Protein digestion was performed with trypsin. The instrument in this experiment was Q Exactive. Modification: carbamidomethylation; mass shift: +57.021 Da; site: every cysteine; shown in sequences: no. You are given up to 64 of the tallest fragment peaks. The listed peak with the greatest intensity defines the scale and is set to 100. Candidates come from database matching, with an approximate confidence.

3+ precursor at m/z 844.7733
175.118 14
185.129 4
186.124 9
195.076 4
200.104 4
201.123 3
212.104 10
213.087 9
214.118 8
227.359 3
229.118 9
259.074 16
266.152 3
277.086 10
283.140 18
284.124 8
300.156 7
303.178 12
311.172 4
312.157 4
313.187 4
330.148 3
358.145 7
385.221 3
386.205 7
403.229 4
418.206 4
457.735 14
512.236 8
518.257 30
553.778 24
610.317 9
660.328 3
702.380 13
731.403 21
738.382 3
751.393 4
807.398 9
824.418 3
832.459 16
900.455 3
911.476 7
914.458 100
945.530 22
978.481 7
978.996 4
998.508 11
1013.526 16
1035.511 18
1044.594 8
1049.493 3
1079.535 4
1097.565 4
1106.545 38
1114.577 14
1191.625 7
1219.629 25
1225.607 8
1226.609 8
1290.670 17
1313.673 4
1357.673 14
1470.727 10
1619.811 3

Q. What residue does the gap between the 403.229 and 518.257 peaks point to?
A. It works out to 115.028, which fits aspartate (D) (residue mass 115.027).

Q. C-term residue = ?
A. Lysine [K].

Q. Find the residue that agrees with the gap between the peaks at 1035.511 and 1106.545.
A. The match is alanine (A): gap 71.034, residue mass 71.037.

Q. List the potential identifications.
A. ARPFGMFLDAIAQTVPDALDQQK, probability 0.90

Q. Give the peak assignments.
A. 185.129 = int. AI | 200.104 = int. AQ | 201.123 = int. TV | 213.087 = int. PD | 229.118 = int. LD | 284.124 = int. PDA | 300.156 = int. LDA | 312.157 = int. VPD | 313.187 = int. IAQ | 385.221 = y3-H2O | 386.205 = y3-NH3 | 403.229 = y3 | 457.735 = y8++ | 512.236 = int. PDALD | 518.257 = y4 | 553.778 = b10++ | 610.317 = b11++ | 660.328 = b6 | 702.380 = y6 | 751.393 = b14-H2O++ | 807.398 = b7 | 914.458 = y8 | 1013.526 = y9 | 1035.511 = b9 | 1106.545 = b10 | 1114.577 = y10 | 1219.629 = b11 | 1225.607 = y11-NH3 | 1226.609 = y11-NH3 isotope | 1290.670 = b12 | 1313.673 = y12